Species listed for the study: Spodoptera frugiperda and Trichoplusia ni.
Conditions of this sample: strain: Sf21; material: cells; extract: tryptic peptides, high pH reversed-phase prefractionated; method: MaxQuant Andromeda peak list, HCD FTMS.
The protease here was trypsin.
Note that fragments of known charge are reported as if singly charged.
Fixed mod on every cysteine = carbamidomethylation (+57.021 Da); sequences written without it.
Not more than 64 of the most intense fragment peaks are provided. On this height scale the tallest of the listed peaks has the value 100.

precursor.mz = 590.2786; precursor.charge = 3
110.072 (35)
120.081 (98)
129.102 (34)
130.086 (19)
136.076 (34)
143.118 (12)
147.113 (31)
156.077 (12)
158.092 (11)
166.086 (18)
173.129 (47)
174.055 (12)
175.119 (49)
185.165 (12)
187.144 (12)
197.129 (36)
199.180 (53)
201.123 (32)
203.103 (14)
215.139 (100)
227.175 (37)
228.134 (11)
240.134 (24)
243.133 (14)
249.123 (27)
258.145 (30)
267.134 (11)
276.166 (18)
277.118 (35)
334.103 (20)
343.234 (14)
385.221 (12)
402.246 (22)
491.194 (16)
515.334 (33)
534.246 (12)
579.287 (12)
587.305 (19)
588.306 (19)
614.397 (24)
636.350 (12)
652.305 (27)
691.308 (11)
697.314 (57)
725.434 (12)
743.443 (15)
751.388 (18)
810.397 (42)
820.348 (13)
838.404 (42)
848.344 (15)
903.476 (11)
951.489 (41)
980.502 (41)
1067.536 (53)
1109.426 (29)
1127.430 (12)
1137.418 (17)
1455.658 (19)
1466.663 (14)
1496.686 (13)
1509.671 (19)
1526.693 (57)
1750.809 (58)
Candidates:
#1 ELAGSAGIECEVINLR and a calcium ion in place of two protons (+37.947 Da), position not fixed by the fragments 90%
Interpreted peaks: y(1)-NH3 (158.092), y(1) (175.119), a(2) (215.139), b(2) (243.133), y(3)-NH3 (385.221), y(3) (402.246), y(4) (515.334), y(5) (614.397), y(12)-NH3²⁺ (691.308), y(6)-H2O (725.434), y(6) (743.443), b(9)-H2O (848.344), y(7) (903.476), b(11)-H2O (1137.418), y(13) (1455.658), y(14)-NH3 (1509.671), y(14) (1526.693)